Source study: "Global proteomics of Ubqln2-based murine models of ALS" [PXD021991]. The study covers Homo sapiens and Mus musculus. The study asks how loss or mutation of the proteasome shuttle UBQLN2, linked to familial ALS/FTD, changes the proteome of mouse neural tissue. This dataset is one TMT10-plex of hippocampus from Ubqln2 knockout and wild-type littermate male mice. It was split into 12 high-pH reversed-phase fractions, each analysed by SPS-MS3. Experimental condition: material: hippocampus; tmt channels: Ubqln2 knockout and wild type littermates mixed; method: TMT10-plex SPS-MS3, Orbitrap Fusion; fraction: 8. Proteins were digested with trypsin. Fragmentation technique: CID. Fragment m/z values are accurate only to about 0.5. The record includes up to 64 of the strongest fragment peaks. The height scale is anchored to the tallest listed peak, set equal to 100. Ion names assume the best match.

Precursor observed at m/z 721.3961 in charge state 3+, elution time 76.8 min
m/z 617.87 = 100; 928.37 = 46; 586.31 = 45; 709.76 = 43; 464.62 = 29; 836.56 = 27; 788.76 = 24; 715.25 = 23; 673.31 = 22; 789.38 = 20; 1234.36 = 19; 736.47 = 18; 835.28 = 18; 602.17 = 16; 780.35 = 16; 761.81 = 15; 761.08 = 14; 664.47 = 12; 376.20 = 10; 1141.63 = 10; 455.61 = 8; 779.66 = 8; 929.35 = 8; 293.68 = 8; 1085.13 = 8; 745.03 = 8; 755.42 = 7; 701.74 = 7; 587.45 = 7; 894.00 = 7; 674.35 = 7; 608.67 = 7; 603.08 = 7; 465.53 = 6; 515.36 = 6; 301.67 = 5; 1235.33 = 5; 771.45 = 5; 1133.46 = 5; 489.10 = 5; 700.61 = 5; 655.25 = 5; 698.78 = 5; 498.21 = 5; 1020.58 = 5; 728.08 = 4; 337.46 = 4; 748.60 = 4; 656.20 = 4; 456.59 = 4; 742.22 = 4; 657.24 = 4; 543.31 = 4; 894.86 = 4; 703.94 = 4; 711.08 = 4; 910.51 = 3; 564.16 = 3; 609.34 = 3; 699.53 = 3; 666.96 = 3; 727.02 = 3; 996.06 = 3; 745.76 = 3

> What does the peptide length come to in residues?
It contains 18 residues.

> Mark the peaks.
b11²⁺ 617.87 | y7 928.37 | y3 586.31 | b13²⁺ 709.76 | y7²⁺ 464.62 | b15²⁺ 788.76 | p-H2O³⁺ 715.25 | y4 673.31 | b11 1234.36 | b14-H2O²⁺ 736.47 | b7 835.28 | y11²⁺ 664.47 | y1 376.20 | b15-H2O²⁺ 779.66 | y7 M+1 929.35 | y3²⁺ 293.68 | y3 M+1 587.45 | b17²⁺ 894.00 | y4 M+1 674.35 | b11-H2O²⁺ 608.67 | b11 M+1 1235.33 | b10 1133.46 | y12-H2O²⁺ 698.78 | y7-H2O 910.51

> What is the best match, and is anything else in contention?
{"[TMT6plex]-SGSLSSSPSNTPSASPLK[TMT6plex]": "confident"}

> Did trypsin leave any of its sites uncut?
It has none.

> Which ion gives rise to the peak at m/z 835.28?
The annotation at m/z 835.28 is b7, which stands for the first 7 residues (SGSLSSS), charge 1+.

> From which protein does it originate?
480-kDa ankyrinG (Ank3, W6PPR4, Mus musculus), residues 1520 to 1537.